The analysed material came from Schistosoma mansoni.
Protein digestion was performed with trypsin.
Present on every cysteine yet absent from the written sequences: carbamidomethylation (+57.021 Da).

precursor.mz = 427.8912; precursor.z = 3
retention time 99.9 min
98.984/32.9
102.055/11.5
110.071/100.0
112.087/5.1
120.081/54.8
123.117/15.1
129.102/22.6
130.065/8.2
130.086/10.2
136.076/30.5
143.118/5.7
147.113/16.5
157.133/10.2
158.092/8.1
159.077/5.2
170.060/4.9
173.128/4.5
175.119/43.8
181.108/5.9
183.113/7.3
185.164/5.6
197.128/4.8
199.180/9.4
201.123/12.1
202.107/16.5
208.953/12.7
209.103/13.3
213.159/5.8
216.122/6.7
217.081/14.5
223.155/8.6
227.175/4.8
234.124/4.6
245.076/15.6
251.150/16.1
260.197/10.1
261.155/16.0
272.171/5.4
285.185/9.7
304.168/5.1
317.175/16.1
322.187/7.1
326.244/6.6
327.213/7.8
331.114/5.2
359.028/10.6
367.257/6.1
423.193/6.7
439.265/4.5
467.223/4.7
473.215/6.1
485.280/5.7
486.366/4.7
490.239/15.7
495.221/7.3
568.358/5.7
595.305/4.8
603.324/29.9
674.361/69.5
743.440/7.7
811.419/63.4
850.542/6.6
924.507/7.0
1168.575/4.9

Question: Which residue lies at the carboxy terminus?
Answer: Arginine, R.

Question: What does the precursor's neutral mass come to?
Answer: Using (m/z − 1.00728) × 3, the mass is 1280.652 Da.

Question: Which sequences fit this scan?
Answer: LDELHALWER (confident, 99%)

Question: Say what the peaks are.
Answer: 102.055 (imm. E); 110.071 (imm. H); 112.087 (imm. R-NH3); 158.092 (y1-NH3); 175.119 (y1); 201.123 (a2); 322.187 (internal LHA); 473.215 (y3-NH3); 490.239 (y3); 495.221 (internal DELH); 603.324 (y4); 674.361 (y5); 811.419 (y6); 924.507 (y7); 1168.575 (y9)

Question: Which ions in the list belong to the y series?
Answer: y1, y3, y4, y5, y6, y7 and y9.

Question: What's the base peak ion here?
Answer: The signal at m/z 110.071 is annotated imm. H: the immonium ion of histidine.